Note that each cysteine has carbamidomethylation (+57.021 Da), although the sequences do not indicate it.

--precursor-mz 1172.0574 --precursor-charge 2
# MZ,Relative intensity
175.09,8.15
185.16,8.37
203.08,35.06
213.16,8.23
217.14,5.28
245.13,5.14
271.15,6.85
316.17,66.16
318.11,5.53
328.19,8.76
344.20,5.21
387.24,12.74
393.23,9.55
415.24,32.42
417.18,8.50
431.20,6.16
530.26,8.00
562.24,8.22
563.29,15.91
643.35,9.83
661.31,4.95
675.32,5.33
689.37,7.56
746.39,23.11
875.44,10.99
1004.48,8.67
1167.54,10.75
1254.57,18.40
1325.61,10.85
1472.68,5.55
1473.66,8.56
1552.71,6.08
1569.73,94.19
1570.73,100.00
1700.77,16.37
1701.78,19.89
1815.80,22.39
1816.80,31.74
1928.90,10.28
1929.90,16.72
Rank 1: AMLVIDMPFASYEEGPAQAFR, 0.99
Elemental formula: C106H159N25O31S2; Theoretical neutral mass: 2342.1075 Da; Mass error: -3.1 ppm; Bonds covered: 15 of 20; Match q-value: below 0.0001; Protein's organism: Ruegeria pomeroyi
What each peak is: [(175.09, "a2"), (185.16, "int. LV-CO"), (203.08, "b2"), (213.16, "int. LV"), (217.14, "int. ML-CO"), (245.13, "int. ML"), (316.17, "b3"), (328.19, "int. VID"), (344.20, "int. MLV"), (387.24, "a4"), (393.23, "y3"), (415.24, "b4"), (643.35, "b6"), (689.37, "y6"), (746.39, "y7"), (875.44, "y8"), (1004.48, "y9"), (1167.54, "y10"), (1254.57, "y11"), (1325.61, "y12"), (1472.68, "y13"), (1552.71, "y14-NH3"), (1569.73, "y14"), (1570.73, "y14 isotope"), (1700.77, "y15"), (1701.78, "y15 isotope"), (1815.80, "y16"), (1816.80, "y16 isotope"), (1928.90, "y17"), (1929.90, "y17 isotope")]

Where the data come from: The study covers Alteromonas macleodii and Ruegeria pomeroyi DSS-3. Sample details: strain: DSS-3; material: cells; medium: acetate. The proteins were cleaved with trypsin. Instrument of acquisition: Orbitrap Fusion.